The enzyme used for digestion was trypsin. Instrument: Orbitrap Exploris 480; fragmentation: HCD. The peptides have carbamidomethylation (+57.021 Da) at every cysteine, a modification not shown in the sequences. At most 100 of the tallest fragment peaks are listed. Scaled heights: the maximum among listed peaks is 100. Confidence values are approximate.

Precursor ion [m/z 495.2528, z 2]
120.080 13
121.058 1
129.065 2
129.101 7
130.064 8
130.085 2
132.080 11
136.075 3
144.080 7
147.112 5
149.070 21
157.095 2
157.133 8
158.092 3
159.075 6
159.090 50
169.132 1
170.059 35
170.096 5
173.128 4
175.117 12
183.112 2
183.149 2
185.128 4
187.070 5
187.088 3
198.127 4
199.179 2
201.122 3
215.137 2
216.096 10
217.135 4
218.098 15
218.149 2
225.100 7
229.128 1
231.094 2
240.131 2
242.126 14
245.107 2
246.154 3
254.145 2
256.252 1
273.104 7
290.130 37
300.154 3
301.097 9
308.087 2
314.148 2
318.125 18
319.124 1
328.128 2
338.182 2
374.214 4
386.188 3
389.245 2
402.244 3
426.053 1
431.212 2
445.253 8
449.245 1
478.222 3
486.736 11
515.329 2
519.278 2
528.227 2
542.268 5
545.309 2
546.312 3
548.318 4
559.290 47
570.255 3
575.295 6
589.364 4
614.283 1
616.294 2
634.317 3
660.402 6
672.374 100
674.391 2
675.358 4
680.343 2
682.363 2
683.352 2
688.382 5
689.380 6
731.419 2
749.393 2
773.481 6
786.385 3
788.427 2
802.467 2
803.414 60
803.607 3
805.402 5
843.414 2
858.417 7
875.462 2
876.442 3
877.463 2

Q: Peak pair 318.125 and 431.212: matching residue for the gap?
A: The step is 113.087; leucine or isoleucine (L/I) has residue mass 113.084 and matches it.

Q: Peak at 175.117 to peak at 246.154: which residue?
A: The residue mass of alanine (A) is 71.037, which matches the gap of 71.037.

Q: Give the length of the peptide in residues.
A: 8 residues.

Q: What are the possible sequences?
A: WMINAQAR, firm

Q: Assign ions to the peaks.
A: 672.37 y_6; 803.41 y_7; 159.09 imm(W); 559.29 y_5; 290.13 a_2; 318.13 b_2; 175.12 y_1; 486.74 precursor-NH3++; 445.25 y_4; 542.27 y_5-NH3; 374.21 y_3; 786.39 y_7-NH3; 246.15 y_2; 158.09 y_1-NH3; 431.21 b_3; 528.23 b_4-NH3; 616.29 b_5; 229.13 y_2-NH3

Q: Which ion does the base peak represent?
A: Identity of m/z 672.374: y_6 - the last 6 residues (INAQAR), charge 1+.